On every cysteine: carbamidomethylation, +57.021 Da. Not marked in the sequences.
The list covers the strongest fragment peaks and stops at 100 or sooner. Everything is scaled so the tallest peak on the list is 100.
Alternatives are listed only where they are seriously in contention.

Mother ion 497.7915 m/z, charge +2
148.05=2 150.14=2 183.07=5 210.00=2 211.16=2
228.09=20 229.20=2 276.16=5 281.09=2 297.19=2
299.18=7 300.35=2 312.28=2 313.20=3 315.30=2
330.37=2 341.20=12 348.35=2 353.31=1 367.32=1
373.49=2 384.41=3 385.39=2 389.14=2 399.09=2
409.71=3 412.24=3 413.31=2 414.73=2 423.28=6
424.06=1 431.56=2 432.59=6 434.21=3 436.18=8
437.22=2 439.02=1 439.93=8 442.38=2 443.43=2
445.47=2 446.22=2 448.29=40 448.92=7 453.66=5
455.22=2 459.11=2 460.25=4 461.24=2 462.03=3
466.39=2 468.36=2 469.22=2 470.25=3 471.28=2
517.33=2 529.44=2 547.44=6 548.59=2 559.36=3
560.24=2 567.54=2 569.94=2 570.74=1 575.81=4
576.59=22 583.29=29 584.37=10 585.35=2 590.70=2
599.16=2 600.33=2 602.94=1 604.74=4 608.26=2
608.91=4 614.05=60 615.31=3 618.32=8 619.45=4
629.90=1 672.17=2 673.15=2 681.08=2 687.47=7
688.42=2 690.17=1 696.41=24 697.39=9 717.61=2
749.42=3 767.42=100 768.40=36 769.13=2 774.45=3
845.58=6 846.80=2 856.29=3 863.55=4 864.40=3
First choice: VKAIFKSAM
P(correct): 0.99
Mods: none | Formula: C46H79N11O11S | Matched intensity: 51% | Backbone bonds with an ion: 8 of 8 | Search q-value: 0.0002 | Species: Schizosaccharomyces pombe | Neutral mass: 993.568 Da
Labelled peaks:
767.42  y7
448.29  y8(2+)
768.40  y7 iso1
583.29  y5
696.41  y6
228.09  b2
584.37  y5 iso1
697.39  y6 iso1
436.18  y4
299.18  b3
687.47  b6
845.58  b8
412.24  b4
749.42  y7-H2O
559.36  b5
774.45  b7
688.42  b6 iso1
211.16  b2-NH3
150.14  y1
437.22  y4 iso1

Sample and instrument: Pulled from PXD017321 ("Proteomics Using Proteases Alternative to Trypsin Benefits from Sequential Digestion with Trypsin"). The sample was prepared from Schizosaccharomyces pombe OY26. Experimental condition: strain: oy26; material: whole cell lysate; extract: in-gel digest with GluC. Cleavage enzyme: Glu-C. The measurements used LTQ Orbitrap Elite as the mass spectrometer and CID for fragmentation. MS2 resolution: low (0.5 m/z tolerance).